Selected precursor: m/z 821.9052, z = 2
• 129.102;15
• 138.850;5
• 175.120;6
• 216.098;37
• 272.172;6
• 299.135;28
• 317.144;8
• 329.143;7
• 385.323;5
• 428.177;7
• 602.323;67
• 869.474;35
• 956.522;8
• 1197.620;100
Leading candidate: SQTEPGSSPGIPSGVSR [fairly confident]
Mods: none; Elemental formula: C67H111N21O27; Calculated monoisotopic mass: 1641.7958 Da; Precursor error: +0.0 ppm; Explained intensity: 91%; Backbone bonds with an ion: 7 of 16; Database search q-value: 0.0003; Residues whose order the peaks leave open: S1-Q2, P5-S7, P9-I11, P12-S16
Annotation: 175.120 [y1]; 216.098 [b2]; 299.135 [b3-H2O]; 317.144 [b3]; 329.143 [int PGSS]; 428.177 [b4-H2O]; 602.323 [y6]; 869.474 [y9]; 956.522 [y10]; 1197.620 [y13]

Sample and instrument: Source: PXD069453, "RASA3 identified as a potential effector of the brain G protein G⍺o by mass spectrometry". Sample: Mus musculus. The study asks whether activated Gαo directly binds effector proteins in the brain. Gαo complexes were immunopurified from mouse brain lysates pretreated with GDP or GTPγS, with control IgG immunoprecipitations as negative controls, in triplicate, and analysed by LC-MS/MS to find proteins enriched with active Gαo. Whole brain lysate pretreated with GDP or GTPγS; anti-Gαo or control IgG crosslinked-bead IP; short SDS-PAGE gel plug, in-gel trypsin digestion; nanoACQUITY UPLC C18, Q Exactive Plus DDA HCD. Sample details: material: whole brain lysate immunoprecipitate; treatment: anti-Gαo IP, GDP; dose: 100 µM nucleotide; extract: gel plug in-gel tryptic digest. The peptides come from proteins digested with trypsin. The experiment used Q Exactive Plus as its mass spectrometer.